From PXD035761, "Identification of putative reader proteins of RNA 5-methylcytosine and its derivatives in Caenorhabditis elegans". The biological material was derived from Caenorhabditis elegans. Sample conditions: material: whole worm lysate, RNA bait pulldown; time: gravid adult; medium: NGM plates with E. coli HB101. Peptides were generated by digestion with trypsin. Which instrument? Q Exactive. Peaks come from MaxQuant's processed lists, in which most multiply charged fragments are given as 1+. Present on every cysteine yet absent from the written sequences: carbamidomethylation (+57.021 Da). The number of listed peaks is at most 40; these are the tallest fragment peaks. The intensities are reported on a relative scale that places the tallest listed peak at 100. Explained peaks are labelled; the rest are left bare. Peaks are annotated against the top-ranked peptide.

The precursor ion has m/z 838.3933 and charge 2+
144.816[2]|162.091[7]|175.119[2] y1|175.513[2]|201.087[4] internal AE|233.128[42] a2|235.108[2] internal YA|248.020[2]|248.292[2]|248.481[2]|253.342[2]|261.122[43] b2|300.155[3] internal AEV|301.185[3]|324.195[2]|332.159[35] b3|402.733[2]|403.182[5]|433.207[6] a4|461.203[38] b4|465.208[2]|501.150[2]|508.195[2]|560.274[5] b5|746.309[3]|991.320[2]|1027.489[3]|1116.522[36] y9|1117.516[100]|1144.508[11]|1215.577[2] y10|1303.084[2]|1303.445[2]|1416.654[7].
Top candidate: [+26.0157]-AYAEVPTYCYVTGR
How sure: 0.40
Neutral mass: 1674.772 Da